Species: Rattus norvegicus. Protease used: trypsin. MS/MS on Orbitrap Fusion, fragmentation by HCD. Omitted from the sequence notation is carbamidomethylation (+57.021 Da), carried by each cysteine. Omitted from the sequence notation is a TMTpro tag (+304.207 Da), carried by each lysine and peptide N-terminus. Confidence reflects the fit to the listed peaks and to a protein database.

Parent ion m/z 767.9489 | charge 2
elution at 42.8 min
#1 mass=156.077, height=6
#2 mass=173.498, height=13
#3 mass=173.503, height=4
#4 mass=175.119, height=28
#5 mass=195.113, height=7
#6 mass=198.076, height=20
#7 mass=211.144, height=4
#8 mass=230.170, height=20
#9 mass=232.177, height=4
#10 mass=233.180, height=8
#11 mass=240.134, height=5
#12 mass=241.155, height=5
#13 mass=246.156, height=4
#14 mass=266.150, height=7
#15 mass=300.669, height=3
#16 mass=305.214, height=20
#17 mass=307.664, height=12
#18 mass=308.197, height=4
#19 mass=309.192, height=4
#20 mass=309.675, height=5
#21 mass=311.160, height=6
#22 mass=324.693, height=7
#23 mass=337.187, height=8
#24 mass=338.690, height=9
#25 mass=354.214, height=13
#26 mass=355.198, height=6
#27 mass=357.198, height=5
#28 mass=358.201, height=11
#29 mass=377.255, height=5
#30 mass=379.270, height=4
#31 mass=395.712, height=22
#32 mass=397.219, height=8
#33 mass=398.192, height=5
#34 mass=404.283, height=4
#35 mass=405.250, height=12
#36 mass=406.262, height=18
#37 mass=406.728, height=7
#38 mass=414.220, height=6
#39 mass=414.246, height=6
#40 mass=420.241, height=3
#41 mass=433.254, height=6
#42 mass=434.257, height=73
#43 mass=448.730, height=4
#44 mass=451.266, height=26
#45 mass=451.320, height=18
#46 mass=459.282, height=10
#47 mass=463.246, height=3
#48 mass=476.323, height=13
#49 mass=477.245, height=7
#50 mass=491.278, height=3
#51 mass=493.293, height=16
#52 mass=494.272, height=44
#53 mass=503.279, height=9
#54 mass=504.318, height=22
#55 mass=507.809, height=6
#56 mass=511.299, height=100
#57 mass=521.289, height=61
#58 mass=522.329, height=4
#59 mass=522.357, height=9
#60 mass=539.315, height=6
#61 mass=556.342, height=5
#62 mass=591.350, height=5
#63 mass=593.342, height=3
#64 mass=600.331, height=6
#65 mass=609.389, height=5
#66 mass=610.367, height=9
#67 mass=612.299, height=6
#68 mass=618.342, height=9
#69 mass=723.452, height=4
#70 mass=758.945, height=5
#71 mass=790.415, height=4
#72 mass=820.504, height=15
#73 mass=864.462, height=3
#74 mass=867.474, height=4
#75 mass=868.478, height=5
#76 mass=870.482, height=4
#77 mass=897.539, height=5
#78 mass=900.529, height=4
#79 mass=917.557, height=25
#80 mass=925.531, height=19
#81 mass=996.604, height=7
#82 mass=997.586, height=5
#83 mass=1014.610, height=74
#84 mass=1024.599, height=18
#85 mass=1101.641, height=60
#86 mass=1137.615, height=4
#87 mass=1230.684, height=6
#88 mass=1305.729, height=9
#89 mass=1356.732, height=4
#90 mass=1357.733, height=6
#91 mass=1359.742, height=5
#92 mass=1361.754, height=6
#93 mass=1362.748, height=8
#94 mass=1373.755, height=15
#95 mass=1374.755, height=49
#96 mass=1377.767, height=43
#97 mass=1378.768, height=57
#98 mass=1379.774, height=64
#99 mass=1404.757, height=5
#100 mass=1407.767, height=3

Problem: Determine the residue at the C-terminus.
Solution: R, that is, arginine.

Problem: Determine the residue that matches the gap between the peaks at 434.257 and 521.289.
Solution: Here the gap is 87.032, a match for serine (S) with its residue mass of 87.032.

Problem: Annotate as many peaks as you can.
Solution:
mz,ion
511.299,y(5)
1014.610,y(10)
434.257,b(1)
521.289,b(2)
1101.641,y(11)
494.272,y(5)-NH3
175.119,y(1)
917.557,y(9)
504.318,int PPPLV
305.214,intact tag
925.531,b(6)
1024.599,b(7)
406.262,a(1)
493.293,a(2)
820.504,y(8)
405.250,int PPPL
459.282,y(9)++
618.342,b(3)
503.279,b(2)-H2O
610.367,y(6)
337.187,int PPAA
397.219,y(4)-NH3
195.113,int PP
996.604,a(7)
266.150,int PPA
414.246,y(4)
600.331,b(3)-H2O
507.809,y(10)++
997.586,y(10)-NH3
758.945,precursor-H2O++
897.539,a(6)
240.134,int PAA
246.156,y(2)
308.197,int PPL
723.452,y(7)
900.529,y(9)-NH3
211.144,int PL
593.342,y(6)-NH3

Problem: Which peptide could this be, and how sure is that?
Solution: ESPPPLVPPAAR
Assignment confidence: confident

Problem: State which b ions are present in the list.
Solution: b1, b2, b3, b6 and b7.

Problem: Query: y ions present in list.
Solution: y1, y2, y4, y5, y6, y7, y8, y9, y10 and y11.

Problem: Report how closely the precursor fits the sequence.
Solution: With a calculated m/z of 767.9493, the error comes to -0.5 ppm.

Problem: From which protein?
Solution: Methylosome protein WDR77 (Wdr77, Q4QR85), residues 4 to 15.